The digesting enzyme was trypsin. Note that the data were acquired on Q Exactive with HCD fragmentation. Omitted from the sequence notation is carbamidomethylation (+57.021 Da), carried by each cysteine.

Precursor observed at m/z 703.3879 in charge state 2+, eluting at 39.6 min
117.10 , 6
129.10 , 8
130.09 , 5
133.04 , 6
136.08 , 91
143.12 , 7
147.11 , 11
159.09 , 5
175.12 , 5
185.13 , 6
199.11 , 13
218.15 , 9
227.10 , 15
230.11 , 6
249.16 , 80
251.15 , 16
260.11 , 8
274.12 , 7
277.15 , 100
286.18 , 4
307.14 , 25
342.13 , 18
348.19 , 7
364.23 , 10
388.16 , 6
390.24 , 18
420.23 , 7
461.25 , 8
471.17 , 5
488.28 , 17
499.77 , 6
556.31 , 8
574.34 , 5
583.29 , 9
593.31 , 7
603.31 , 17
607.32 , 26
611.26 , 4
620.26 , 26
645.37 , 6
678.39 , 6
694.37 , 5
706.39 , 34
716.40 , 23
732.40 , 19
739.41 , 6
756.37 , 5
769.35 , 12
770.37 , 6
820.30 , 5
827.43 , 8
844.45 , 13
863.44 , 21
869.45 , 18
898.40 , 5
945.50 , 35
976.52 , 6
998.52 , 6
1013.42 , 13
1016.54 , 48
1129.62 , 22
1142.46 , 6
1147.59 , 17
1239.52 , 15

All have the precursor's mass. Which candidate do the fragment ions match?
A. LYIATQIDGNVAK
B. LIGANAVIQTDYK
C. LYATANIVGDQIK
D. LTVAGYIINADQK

A - LYIATQIDGNVAK. The matched b and y ions number 11 for A, 1 for B, 4 for C and 1 for D.

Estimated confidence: 99%
Fragment assignments: y1-H2O at 129.10; y1-NH3 at 130.09; imm(Y) at 136.08; y1 at 147.11; int(IA) at 185.13; y2 at 218.15; int(TQ) at 230.11; a2 at 249.16; b2 at 277.15; int(IAT) at 286.18; int(YIA) at 348.19; b3 at 390.24; y5 at 488.28; y10-H2O²⁺ at 499.77; y11-H2O²⁺ at 556.31; y6 at 603.31; y7 at 716.40; y8-NH3 at 827.43; y8 at 844.45; y9 at 945.50; y10-H2O at 998.52; y10 at 1016.54; y11 at 1129.62